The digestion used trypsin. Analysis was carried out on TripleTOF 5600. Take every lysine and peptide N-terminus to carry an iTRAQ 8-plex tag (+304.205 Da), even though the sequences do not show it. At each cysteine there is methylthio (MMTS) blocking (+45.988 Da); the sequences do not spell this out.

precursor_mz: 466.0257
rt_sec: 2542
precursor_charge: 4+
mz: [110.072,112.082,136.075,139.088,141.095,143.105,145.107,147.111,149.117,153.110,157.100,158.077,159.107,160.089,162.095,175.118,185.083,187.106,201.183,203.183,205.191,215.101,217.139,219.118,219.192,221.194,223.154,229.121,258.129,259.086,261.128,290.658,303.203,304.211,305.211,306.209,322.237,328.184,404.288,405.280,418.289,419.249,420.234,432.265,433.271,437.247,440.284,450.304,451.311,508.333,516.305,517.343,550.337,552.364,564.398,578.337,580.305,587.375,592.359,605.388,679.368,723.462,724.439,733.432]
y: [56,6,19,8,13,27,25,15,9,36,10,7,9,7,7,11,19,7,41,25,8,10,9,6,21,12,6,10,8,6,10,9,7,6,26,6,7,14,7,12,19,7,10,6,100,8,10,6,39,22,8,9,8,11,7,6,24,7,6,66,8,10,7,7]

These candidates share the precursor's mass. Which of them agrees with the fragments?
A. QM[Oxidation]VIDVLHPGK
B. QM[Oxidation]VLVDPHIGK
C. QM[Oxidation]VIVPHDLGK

A, that is, QM[Oxidation]VIDVLHPGK.

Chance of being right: 0.99
Annotated peaks: 433.271 = b1+ | 605.388 = y3+ | 110.072 = immonium H | 451.311 = y1+ | 305.211 = whole tag | 580.305 = b2+ | 508.333 = y2+ | 328.184 = VID internal | 405.280 = a1+ | 679.368 = b3+ | 516.305 = b2-CH4SO+ | 587.375 = y3-H2O+ | 724.439 = y4-H2O+ | 303.203 = y3++